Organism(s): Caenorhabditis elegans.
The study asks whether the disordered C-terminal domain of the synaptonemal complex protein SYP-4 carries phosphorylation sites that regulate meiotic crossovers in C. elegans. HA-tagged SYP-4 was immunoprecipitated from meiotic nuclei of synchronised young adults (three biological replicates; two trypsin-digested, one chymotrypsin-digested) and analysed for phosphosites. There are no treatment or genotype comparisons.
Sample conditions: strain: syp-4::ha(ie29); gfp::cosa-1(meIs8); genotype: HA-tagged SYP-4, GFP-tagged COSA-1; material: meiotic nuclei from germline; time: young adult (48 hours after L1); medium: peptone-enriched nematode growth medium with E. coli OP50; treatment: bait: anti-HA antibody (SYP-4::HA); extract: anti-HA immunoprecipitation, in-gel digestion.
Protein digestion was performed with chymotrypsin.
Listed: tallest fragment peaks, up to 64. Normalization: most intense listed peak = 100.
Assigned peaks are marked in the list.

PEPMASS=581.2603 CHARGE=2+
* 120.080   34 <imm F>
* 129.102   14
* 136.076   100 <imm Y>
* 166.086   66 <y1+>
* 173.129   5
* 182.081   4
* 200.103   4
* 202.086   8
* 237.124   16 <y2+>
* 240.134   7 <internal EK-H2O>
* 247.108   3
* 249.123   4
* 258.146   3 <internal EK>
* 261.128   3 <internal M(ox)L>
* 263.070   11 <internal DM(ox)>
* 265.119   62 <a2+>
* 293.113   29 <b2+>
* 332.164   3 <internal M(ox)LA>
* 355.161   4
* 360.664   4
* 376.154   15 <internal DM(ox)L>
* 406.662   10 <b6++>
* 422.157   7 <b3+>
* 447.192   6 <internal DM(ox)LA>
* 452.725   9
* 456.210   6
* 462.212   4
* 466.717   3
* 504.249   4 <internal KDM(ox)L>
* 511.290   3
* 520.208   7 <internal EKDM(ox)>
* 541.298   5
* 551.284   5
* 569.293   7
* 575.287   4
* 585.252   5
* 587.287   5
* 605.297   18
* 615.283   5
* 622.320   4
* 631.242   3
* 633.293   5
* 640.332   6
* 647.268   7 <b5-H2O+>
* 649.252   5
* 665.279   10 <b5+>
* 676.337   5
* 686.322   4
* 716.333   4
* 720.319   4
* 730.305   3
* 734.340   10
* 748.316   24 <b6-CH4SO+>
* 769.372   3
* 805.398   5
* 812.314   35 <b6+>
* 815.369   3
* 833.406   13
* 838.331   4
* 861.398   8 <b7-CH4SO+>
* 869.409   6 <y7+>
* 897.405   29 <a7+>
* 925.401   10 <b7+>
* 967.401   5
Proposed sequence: YEEKDM(ox)LAF (99%)
Modified residues: oxidation on M6
Precursor error: +0.1 ppm
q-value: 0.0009
Species: Caenorhabditis elegans
Measured neutral mass: 1160.506 Da